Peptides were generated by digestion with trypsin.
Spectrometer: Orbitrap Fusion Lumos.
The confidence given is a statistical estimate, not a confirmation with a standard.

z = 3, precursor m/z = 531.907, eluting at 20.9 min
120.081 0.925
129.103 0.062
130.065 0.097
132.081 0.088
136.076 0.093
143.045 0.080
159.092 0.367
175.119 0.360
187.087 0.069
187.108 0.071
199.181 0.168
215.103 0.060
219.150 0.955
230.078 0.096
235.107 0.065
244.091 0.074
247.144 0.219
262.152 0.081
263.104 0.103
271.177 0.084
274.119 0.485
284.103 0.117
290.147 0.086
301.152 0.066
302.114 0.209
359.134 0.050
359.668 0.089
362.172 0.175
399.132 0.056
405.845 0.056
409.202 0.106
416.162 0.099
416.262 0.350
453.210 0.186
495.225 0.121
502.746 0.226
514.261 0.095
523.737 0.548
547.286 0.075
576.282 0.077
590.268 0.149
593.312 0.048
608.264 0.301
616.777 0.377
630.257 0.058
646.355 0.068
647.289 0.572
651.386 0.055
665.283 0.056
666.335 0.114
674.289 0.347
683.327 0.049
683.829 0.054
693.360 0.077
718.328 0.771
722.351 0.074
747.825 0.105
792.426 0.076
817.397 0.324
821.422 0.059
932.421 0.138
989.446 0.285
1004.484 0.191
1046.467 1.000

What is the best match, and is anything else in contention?
VFDWGGDVAGHYDR (0.99)

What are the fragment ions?
120.081 (F immonium) | 136.076 (Y immonium) | 159.092 (W immonium) | 175.119 (y1) | 187.108 (int. DV-28) | 215.103 (int. DV) | 219.150 (a2) | 230.078 (int. GGD) | 235.107 (int. FD-28) | 247.144 (b2) | 263.104 (int. FD) | 274.119 (int. DW-28) | 290.147 (y2) | 302.114 (int. DW) | 359.134 (int. DWG) | 359.668 (y6(2+)) | 362.172 (b3) | 409.202 (y7(2+)) | 453.210 (y3) | 495.225 (y9(2+)) | 523.737 (y10(2+)) | 590.268 (y4) | 608.264 (y11-17(2+)) | 616.777 (y11(2+)) | 647.289 (y5) | 665.283 (y12-18(2+)) | 674.289 (y12(2+)) | 718.328 (y6) | 747.825 (y13(2+)) | 817.397 (y7) | 932.421 (y8) | 989.446 (y9) | 1046.467 (y10)

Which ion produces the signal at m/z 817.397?
The ion y7 accounts for m/z 817.397: the last 7 residues (VAGHYDR), charge 1+.

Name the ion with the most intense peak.
Ion y10 is the peak at m/z 1046.467: the last 10 residues (GGDVAGHYDR), charge 1+.